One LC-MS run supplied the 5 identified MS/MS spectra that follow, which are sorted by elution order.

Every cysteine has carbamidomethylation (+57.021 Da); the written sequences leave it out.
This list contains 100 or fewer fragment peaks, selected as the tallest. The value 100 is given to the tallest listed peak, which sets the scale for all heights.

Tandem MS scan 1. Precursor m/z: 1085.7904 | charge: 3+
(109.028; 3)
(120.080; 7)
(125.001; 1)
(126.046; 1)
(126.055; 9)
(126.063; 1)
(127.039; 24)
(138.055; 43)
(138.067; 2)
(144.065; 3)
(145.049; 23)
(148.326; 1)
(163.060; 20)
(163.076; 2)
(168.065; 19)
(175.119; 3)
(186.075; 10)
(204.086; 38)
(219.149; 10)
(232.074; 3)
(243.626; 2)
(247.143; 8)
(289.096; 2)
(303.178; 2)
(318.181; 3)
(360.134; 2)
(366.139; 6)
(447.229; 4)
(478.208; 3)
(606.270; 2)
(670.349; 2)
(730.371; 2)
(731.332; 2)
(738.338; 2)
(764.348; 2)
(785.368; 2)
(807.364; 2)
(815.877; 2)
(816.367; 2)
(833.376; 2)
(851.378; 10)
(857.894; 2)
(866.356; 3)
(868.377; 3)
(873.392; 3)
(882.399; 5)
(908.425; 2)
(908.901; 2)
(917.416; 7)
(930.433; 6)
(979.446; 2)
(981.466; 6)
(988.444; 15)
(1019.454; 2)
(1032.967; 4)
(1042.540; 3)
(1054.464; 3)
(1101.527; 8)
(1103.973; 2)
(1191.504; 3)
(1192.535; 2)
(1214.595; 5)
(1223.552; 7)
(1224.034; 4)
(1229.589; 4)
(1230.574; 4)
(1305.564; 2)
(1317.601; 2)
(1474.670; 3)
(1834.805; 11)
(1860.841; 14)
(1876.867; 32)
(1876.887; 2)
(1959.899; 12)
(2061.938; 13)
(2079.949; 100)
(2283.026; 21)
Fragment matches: 175.12 is y1; 303.18 is y2; 447.23 is y4; 785.37 is y7; 815.88 is y14 2+; 247.14 is b2; 318.18 is b3; 478.21 is b4; 606.27 is b5; 866.36 is b7; 979.45 is b8; 1229.59 is b10; 807.36 is y14-NH3 2+; 219.15 is a2; 138.06 is oxonium HexNAc fragment; 144.07 is oxonium HexNAc fragment; 168.07 is oxonium HexNAc-2H2O; 186.08 is oxonium HexNAc-H2O; 204.09 is oxonium HexNAc; 366.14 is oxonium HexHexNAc; 1876.89 is Y0; 2079.95 is Y1; 2283.03 is Y2; 232.07 is internal AC; 289.10 is internal CQ; 360.13 is internal ACQ; 120.08 is imm F
Best hit: FVACQMELLHSN(+1378.48)GSQR
Assignment confidence: high, 90%

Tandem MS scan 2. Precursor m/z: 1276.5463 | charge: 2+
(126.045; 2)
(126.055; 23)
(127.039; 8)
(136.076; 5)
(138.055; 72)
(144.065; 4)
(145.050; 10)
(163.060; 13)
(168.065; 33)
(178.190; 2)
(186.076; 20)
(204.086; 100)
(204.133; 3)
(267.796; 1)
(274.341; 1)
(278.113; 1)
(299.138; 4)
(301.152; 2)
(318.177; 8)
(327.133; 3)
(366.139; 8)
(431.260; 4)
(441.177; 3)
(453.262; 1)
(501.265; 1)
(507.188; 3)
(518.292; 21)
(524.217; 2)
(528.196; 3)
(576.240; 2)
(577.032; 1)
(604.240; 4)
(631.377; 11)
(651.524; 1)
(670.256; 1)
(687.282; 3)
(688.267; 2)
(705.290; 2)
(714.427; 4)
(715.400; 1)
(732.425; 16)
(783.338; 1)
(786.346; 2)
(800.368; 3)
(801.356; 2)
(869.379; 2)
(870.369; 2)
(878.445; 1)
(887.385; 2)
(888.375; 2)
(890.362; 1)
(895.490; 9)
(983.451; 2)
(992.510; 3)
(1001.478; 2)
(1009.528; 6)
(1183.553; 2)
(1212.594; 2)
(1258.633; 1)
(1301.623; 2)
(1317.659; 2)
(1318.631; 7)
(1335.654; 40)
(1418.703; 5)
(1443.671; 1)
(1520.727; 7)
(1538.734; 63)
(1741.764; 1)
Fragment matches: 204.13 is y2; 318.18 is y3; 431.26 is y4; 518.29 is y5; 631.38 is y6; 732.43 is y7; 895.49 is y8; 1009.53 is y9; 327.13 is b2; 441.18 is b3; 604.24 is b4; 705.29 is b5; 301.15 is y3-NH3; 501.27 is y5-NH3; 715.40 is y7-NH3; 992.51 is y9-NH3; 687.28 is b5-H2O; 688.27 is b5-NH3; 800.37 is b6-H2O; 887.39 is b7-H2O; 888.38 is b7-NH3; 299.14 is a2; 138.06 is oxonium HexNAc fragment; 144.07 is oxonium HexNAc fragment; 168.07 is oxonium HexNAc-2H2O; 186.08 is oxonium HexNAc-H2O; 204.09 is oxonium HexNAc; 366.14 is oxonium HexHexNAc; 528.20 is oxonium Hex2HexNAc; 1335.65 is Y0; 1538.73 is Y1; 278.11 is internal YN; 136.08 is imm Y
Best hit: YYN(+1216.42)YTLSINGK
Assignment confidence: high, 90%

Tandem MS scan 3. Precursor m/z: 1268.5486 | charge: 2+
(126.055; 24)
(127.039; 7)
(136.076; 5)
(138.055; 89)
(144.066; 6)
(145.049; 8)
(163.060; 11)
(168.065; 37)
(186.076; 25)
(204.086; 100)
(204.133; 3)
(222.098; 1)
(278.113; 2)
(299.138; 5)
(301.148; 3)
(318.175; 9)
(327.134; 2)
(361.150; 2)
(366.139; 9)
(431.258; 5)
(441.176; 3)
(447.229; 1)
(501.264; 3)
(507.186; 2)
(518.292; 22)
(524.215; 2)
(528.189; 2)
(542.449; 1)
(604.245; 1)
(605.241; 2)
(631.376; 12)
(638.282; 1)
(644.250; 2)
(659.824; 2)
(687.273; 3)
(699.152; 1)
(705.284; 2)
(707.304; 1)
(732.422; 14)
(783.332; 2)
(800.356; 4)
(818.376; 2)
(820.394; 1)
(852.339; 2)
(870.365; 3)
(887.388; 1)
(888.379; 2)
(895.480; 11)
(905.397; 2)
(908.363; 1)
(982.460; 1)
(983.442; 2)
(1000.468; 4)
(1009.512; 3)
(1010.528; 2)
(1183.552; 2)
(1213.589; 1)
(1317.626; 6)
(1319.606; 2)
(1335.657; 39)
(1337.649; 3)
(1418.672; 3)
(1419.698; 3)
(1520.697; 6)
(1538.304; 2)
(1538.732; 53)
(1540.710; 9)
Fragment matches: 204.13 is y2; 318.18 is y3; 431.26 is y4; 518.29 is y5; 631.38 is y6; 732.42 is y7; 895.48 is y8; 1009.51 is y9; 327.13 is b2; 441.18 is b3; 604.25 is b4; 705.28 is b5; 818.38 is b6; 905.40 is b7; 301.15 is y3-NH3; 501.26 is y5-NH3; 687.27 is b5-H2O; 800.36 is b6-H2O; 887.39 is b7-H2O; 888.38 is b7-NH3; 1000.47 is b8-H2O; 299.14 is a2; 138.06 is oxonium HexNAc fragment; 144.07 is oxonium HexNAc fragment; 168.07 is oxonium HexNAc-2H2O; 186.08 is oxonium HexNAc-H2O; 204.09 is oxonium HexNAc; 366.14 is oxonium HexHexNAc; 528.19 is oxonium Hex2HexNAc; 1335.66 is Y0; 1538.73 is Y1; 278.11 is internal YN; 136.08 is imm Y
Best hit: YYNYTLSINGK, glycosylated (about 1200 Da of glycan, composition uncertain)
Assignment confidence: high, 90%

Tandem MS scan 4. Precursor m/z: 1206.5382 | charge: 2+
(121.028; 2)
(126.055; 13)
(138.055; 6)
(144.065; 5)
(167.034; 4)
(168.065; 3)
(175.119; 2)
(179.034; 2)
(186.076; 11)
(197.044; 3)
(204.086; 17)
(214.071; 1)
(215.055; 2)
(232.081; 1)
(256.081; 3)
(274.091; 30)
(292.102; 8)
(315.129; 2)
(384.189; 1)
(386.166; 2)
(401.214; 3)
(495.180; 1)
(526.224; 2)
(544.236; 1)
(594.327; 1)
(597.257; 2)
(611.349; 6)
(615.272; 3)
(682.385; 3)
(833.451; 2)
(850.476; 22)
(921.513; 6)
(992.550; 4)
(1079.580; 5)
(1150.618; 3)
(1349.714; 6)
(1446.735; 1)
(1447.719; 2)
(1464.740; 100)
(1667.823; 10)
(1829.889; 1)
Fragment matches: 175.12 is y1; 401.21 is y3; 611.35 is y5; 682.39 is y6; 850.48 is y8; 921.51 is y9; 992.55 is y10; 1079.58 is y11; 1150.62 is y12; 1349.71 is y14; 315.13 is b3; 386.17 is b4; 544.24 is b6; 615.27 is b7; 384.19 is y3-NH3; 594.33 is y5-NH3; 833.45 is y8-NH3; 526.22 is b6-H2O; 597.26 is b7-H2O; 138.06 is oxonium HexNAc fragment; 144.07 is oxonium HexNAc fragment; 168.07 is oxonium HexNAc-2H2O; 186.08 is oxonium HexNAc-H2O; 204.09 is oxonium HexNAc; 274.09 is oxonium NeuAc-H2O; 292.10 is oxonium NeuAc; 1464.74 is Y0; 1667.82 is Y1
Best hit: DAQAS(+947.32)AAPAAPLPER
Assignment confidence: high, 90%

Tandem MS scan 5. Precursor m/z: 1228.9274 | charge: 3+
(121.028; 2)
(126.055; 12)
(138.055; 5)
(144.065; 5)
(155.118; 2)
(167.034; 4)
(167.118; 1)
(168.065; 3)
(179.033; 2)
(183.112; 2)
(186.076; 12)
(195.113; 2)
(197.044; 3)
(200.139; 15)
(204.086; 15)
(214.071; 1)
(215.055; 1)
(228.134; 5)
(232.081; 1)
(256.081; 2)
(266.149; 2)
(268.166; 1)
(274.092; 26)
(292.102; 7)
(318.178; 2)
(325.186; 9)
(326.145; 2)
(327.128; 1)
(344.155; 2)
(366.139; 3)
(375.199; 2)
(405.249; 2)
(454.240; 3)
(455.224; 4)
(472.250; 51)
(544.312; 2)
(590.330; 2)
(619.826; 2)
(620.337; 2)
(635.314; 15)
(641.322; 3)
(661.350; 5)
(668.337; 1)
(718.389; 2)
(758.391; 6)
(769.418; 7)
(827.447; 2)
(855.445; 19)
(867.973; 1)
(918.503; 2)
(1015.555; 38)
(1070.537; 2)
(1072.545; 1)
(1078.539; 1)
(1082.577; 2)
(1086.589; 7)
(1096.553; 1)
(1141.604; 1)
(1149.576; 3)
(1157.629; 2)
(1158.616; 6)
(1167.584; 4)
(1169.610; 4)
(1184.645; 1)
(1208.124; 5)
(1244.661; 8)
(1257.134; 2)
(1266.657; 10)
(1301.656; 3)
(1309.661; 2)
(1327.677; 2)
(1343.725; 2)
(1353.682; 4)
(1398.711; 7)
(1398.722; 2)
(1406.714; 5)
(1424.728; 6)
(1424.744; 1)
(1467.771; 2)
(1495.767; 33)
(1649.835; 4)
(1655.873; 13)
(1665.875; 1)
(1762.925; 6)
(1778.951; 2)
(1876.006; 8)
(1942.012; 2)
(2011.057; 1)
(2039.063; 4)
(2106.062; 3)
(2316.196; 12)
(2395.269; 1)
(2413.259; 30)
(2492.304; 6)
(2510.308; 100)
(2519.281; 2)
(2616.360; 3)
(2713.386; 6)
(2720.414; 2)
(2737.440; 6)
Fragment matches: 318.18 is y3; 375.20 is y4; 472.25 is y5; 635.31 is y6; 918.50 is y9; 1015.56 is y10; 1086.59 is y11; 1157.63 is y12; 1244.66 is y13; 1343.73 is y14; 1655.87 is y18; 2106.06 is y24; 2316.20 is y26; 1158.62 is y26 2+; 2413.26 is y27; 2510.31 is y28; 228.13 is b2; 325.19 is b3; 1082.58 is b12; 455.22 is y5-NH3; 2492.30 is y28-H2O; 200.14 is a2; 138.06 is oxonium HexNAc fragment; 144.07 is oxonium HexNAc fragment; 168.07 is oxonium HexNAc-2H2O; 186.08 is oxonium HexNAc-H2O; 204.09 is oxonium HexNAc; 274.09 is oxonium NeuAc-H2O; 292.10 is oxonium NeuAc; 366.14 is oxonium HexHexNAc; 2737.44 is Y0; 167.12 is internal PP-CO; 195.11 is internal PP; 268.17 is internal PLG; 326.15 is internal PGGN; 405.25 is internal LPPP; 544.31 is internal PGILY
Best hit: NLPPPLGGAAGHPGSAVSAAPGILYPGGNK plus O-linked sugar of composition HexNAc1Hex1NeuAc2 (+947.323 Da), site not determined
Assignment confidence: high, 90%

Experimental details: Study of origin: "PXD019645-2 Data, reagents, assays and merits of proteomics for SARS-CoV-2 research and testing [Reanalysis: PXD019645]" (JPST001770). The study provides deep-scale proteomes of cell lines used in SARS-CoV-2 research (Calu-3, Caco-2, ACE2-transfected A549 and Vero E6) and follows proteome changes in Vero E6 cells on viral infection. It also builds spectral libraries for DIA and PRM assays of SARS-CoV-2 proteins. Digest: trypsin. Run on Orbitrap Fusion Lumos.